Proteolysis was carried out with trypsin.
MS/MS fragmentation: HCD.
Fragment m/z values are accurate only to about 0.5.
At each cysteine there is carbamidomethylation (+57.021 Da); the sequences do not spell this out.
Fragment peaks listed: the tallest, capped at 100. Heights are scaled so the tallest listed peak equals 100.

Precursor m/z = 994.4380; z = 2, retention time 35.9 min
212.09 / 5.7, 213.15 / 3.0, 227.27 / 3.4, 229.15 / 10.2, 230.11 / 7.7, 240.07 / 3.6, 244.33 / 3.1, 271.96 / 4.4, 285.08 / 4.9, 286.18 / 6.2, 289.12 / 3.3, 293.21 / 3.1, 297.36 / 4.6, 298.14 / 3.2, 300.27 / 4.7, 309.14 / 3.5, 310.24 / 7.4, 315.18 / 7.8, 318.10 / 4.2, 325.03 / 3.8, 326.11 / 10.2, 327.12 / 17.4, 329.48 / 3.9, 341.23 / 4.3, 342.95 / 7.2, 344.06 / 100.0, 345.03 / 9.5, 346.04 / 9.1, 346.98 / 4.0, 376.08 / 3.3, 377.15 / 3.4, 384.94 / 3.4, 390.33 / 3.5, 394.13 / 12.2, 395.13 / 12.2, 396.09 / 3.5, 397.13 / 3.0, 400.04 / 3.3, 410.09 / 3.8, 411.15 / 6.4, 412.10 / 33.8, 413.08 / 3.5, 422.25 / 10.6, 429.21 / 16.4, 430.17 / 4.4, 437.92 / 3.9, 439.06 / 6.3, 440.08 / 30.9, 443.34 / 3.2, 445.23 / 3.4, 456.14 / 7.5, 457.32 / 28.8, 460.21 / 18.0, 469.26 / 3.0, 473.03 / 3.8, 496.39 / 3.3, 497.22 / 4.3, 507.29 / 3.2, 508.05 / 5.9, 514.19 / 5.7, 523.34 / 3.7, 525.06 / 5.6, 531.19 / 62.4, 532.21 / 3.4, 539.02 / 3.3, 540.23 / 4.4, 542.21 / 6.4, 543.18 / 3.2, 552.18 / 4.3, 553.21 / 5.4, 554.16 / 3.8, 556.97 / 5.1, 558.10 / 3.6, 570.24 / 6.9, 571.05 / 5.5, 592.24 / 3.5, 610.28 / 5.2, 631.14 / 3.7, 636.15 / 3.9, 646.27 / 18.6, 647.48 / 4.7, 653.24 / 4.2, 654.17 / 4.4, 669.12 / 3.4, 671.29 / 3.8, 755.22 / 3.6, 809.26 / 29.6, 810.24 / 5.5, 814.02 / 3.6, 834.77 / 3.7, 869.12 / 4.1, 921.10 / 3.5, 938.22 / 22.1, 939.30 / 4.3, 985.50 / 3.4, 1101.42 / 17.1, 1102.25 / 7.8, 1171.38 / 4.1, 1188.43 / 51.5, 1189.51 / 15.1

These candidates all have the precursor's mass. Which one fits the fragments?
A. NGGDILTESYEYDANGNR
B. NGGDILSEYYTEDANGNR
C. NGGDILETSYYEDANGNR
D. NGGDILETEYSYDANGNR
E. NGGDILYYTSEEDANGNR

Choice A, NGGDILTESYEYDANGNR. Match counts for b and y ions: 14 for A, 9 for B, 12 for C, 11 for D and 10 for E.

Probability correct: 99%
Assigned peaks:
b3-NH3: 212.09
b3: 229.15
y2: 289.12
b4-H2O: 326.11
b4-NH3: 327.12
b4: 344.06
a5: 429.21
b5-H2O: 439.06
b5-NH3: 440.08
b5: 457.32
y4: 460.21
y5-NH3: 514.19
y5: 531.19
y5 isotope: 532.21
b6-H2O: 552.18
b6-NH3: 553.21
b6: 570.24
y6: 646.27
b7-H2O: 653.24
b7-NH3: 654.17
b7: 671.29
y7: 809.26
y7 isotope: 810.24
y8: 938.22
y8 isotope: 939.30
y9: 1101.42
y9 isotope: 1102.25
y10-NH3: 1171.38
y10: 1188.43
y10 isotope: 1189.51